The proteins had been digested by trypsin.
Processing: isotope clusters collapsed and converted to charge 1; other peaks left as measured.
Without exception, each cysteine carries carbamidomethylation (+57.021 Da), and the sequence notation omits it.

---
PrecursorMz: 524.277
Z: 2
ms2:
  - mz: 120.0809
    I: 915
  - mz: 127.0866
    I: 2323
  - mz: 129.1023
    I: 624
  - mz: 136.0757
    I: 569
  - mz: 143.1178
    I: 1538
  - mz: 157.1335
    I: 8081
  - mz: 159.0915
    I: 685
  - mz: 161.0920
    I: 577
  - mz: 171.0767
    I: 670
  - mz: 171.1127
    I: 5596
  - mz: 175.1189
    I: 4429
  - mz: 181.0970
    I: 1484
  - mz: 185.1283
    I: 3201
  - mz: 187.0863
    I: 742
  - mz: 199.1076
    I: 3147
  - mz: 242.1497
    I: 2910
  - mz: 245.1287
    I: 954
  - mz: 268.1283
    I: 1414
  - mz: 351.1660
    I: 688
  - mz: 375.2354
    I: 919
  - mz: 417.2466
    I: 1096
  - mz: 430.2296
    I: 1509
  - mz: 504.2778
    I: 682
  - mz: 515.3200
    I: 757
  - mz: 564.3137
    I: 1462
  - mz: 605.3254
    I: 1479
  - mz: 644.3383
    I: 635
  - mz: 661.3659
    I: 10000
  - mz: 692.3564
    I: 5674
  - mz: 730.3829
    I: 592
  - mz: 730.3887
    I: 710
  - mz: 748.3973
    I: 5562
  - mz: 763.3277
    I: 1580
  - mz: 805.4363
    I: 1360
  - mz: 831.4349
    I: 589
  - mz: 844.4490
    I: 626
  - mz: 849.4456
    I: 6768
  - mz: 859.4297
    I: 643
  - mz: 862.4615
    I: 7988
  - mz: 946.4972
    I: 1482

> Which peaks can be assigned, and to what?
y1 +R = 175.12, y3 +IE = 417.25, y4 +F = 564.31, y5 +P = 661.37, y6 +S = 748.40, y7 +T = 849.45, y8 +P = 946.50, b2 +TP = 199.11, y5-NH3 = 644.34, y6-H2O = 730.39, y7-H2O = 831.43, b2-H2O = 181.10, a2 = 171.11, internal PF = 245.13, immonium F = 120.08

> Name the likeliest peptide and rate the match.
TPTSPFIER
Assignment confidence: very strong, 99%
Close rivals: nothing close